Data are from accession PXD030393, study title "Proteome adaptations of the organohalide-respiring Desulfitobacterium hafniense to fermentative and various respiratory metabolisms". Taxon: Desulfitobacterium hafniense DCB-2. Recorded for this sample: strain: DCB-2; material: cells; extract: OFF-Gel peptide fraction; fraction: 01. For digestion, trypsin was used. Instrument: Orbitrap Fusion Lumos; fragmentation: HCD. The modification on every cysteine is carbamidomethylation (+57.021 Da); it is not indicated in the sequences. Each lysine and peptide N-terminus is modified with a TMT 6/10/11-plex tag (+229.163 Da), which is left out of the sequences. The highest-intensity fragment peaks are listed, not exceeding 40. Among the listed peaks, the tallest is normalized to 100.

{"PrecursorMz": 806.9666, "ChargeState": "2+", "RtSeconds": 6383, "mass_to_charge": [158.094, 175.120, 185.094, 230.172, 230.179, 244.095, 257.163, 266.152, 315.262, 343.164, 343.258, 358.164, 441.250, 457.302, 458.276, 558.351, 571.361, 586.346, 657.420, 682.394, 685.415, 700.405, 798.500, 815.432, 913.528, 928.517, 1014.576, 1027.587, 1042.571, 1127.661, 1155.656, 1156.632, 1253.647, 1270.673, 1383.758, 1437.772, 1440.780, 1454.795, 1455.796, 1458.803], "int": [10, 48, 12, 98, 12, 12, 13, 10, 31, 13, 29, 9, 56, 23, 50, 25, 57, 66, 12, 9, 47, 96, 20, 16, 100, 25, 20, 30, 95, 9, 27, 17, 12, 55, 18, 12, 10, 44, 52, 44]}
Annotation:
  175.120 y1
  458.276 y4
  571.361 y5
  700.405 y6
  815.432 y7
  928.517 y8
  1027.587 y9
  1156.632 y10
  1270.673 y11
  343.258 b1
  457.302 b2
  586.346 b3
  685.415 b4
  798.500 b5
  913.528 b6
  1042.571 b7
  1155.656 b8
  158.094 y1-NH3
  257.163 y2-NH3
  441.250 y4-NH3
  682.394 y6-H2O
  1253.647 y11-NH3
  315.262 a1
  558.351 a3
  657.420 a4
  1014.576 a7
  1127.661 a8
  185.094 int. PS
  244.095 int. NE
  343.164 int. NEV
  358.164 int. LDE
  230.172 cleaved tag
Candidates:
- INEVLDEIPSVR	very strong
Mods: only the fixed ones; Elemental formula: C68[13C]4H122N17[15N]O23; Calculated mass: 1611.9035 Da; Precursor error: +9.4 ppm; Cleavages seen: 9 of 11; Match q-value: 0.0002; Source protein: Acetyl-CoA carboxylase, biotin carboxyl carrier protein (Dhaf_3508, B8FQ65); Species: Desulfitobacterium hafniense; Measured neutral mass: 1611.919 Da